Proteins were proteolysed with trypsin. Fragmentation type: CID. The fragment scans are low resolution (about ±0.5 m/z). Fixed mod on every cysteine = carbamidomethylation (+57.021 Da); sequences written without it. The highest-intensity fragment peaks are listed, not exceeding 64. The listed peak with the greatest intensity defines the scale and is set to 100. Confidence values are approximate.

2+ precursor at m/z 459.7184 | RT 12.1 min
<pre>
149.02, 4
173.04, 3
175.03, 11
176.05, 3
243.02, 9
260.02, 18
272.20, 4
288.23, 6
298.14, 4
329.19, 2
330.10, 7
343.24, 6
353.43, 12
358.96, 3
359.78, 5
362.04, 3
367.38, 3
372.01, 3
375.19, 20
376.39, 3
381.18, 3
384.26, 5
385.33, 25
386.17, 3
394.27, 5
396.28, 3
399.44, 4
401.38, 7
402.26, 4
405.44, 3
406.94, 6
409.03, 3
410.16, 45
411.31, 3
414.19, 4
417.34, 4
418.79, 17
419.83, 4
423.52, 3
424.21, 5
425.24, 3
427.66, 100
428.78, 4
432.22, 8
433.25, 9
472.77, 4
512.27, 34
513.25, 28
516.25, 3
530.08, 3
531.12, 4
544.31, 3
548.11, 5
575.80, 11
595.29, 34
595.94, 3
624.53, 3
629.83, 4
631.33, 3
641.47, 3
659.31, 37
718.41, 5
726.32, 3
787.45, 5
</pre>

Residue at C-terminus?
Arginine (R).

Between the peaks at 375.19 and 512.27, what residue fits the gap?
Peak-to-peak difference 137.08; matches histidine (H), residue mass 137.06.

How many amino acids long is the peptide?
Residues: 7.

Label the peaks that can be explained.
175.03 (y1 +R), 288.23 (y2 +L), 375.19 (y3 +S), 512.27 (y4 +H), 659.31 (y5 +M[Oxidation]), 787.45 (y6 +Q), 260.02 (b2 +MQ), 544.31 (b4 +M[Oxidation]H), 631.33 (b5 +S), 385.33 (y6-H2O++), 243.02 (b2-NH3), 726.32 (b6-H2O)

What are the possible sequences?
MQM[Oxidation]HSLR
Conf.: very strong
Other possibilities: -

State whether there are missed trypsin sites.
The peptide contains none.

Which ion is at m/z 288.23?
The ion y2 accounts for m/z 288.23: the last 2 residues (LR), charge 1+.

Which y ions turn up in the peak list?
y1, y2, y3, y4, y5 and y6.

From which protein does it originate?
Carbonic anhydrase-related protein 10 (Ca10, P61215, Mus musculus), residues 262 to 268 (shared; other genes: 2).